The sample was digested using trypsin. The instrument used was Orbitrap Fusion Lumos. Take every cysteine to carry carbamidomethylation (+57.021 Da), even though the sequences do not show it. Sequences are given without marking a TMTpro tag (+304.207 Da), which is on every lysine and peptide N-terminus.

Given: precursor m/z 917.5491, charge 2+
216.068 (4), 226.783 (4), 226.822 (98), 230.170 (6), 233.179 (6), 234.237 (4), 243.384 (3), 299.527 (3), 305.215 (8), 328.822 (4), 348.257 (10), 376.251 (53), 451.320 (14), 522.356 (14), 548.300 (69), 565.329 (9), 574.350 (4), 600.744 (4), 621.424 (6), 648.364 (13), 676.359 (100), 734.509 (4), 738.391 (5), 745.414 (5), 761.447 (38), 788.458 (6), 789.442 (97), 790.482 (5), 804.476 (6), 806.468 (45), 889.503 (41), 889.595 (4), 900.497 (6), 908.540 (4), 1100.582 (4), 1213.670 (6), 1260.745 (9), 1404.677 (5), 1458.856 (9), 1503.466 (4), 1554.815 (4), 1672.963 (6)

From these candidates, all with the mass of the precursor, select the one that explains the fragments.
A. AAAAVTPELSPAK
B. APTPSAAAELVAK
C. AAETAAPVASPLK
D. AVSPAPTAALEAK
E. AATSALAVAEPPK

Pick B, APTPSAAAELVAK.

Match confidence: near certain
Ions assigned: tag ion = 305.22, a1 = 348.26, b1 = 376.25, y1 = 451.32, y2 = 522.36, b3 = 574.35, y3 = 621.42, y4 = 734.51, p-18^2+ = 908.54, b9 = 1100.58, b10 = 1213.67, y10 = 1260.75, y12 = 1458.86